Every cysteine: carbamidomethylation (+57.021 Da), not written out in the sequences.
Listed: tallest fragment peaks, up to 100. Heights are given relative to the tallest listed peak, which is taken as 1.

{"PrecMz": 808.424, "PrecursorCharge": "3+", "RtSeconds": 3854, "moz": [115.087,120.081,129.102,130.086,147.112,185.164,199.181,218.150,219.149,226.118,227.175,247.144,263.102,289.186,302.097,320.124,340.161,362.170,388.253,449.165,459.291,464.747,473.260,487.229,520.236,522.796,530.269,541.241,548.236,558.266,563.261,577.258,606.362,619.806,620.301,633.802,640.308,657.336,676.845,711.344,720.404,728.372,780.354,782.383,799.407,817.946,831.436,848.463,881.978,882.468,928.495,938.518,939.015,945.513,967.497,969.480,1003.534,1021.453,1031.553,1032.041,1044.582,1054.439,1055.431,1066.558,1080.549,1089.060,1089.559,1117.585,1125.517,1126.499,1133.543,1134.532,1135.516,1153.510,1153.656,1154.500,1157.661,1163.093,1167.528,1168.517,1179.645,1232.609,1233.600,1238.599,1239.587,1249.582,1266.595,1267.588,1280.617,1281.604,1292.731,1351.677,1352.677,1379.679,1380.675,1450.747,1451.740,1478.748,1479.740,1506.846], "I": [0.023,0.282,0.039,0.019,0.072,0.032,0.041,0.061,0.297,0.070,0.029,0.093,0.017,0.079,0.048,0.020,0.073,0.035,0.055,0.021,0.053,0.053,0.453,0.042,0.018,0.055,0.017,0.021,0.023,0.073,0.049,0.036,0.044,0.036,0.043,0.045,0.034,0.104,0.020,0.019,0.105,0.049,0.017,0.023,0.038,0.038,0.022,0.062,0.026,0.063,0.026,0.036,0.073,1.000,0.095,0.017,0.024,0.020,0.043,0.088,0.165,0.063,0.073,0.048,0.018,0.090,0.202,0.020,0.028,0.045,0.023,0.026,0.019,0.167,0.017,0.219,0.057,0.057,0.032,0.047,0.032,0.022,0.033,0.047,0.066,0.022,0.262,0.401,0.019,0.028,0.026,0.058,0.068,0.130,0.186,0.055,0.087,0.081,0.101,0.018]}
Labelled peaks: y1 147.112, y2 218.150, y3 289.186, y4 388.253, y5 459.291, y6 606.362, y7 720.404, y8 848.463, y9 945.513, y9++ 473.260, y10 1044.582, y10++ 522.796, y11 1157.661, y16++ 817.946, y17++ 881.978, y18++ 938.518, y20++ 1031.553, y21++ 1089.060, b2 247.144, b3 362.170, b5 548.236, b10 1054.439, b11 1153.510, b12 1266.595, b13 1379.679, b14 1478.748, y1-H2O 129.102, y1-NH3 130.086, y8-NH3 831.436, y9-NH3 928.495, y9-NH3++ 464.747, y21-NH3++ 1080.549, a2 219.149, a5 520.236, a11 1125.517, a12 1238.599, a13 1351.677, a14 1450.747, internal LI-CO 199.181, internal PQ 226.118, internal LI 227.175, internal FD 263.102, internal DGE 302.097, internal FDG 320.124, internal PQN 340.161, internal FDGE 449.165, internal PQNF 487.229, internal PQNFA 558.266, internal PQNFAV 657.336, F immonium 120.081, y18++ M+1 939.015, y21++ M+1 1089.559, b12 M+1 1267.588, a13 M+1 1352.677, b13 M+1 1380.675, a14 M+1 1451.740, b14 M+1 1479.740
Match: VFDGELQEGGVLIVPQNFAVAAK with a sodium ion in place of a proton (+21.982 Da) (unlocalised) (prob. 90%)

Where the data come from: Protease for the digest: trypsin. How were the spectra acquired? On Orbitrap Exploris 480, using HCD.